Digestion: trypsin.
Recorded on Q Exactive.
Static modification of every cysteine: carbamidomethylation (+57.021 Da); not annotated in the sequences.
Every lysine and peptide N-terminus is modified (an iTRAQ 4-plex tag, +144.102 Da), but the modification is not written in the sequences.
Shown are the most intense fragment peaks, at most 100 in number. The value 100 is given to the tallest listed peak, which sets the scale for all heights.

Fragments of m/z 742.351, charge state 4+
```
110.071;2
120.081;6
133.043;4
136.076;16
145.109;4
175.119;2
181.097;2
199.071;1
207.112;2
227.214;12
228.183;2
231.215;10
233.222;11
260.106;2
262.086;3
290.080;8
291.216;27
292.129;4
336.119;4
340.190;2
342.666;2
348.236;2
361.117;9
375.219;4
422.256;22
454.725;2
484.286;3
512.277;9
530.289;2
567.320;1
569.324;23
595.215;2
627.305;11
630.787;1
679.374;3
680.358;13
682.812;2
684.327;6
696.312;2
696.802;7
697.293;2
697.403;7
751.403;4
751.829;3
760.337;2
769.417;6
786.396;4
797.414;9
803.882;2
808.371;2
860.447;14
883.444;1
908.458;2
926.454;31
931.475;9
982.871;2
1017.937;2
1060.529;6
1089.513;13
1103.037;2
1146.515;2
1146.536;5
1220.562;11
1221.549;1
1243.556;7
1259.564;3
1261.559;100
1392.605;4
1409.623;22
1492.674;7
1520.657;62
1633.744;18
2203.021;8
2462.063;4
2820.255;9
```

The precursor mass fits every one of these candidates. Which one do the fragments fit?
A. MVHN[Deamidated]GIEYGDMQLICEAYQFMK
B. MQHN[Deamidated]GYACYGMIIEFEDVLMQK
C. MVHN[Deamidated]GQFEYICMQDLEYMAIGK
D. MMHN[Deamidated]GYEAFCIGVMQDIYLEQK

A: MVHN[Deamidated]GIEYGDMQLICEAYQFMK.

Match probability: 0.99
Marked peaks: 110.071 imm H, 120.081 imm F, 133.043 imm C(cam), 136.076 imm Y, 145.109 whole tag, 260.106 int. MQ, 262.086 int. CE-CO, 290.080 int. CE, 291.216 y1, 292.129 int. YQ, 336.119 int. YGD, 342.666 b5²⁺, 361.117 int. CEA, 375.219 b2, 422.256 y2, 454.725 b7-H2O²⁺, 484.286 a3, 512.277 b3, 569.324 y3, 627.305 b4, 679.374 y4-H2O, 680.358 y4-NH3, 684.327 b5, 696.802 b11²⁺, 751.829 b12-H2O²⁺, 769.417 a6, 797.414 b6, 808.371 b13-H2O²⁺, 860.447 y5, 926.454 b7, 931.475 y6, 1060.529 y7, 1089.513 b8, 1146.536 b9, 1220.562 y8, 1243.556 b10-H2O, 1261.559 b10, 1392.605 b11, 1492.674 a12, 1520.657 b12, 1633.744 b13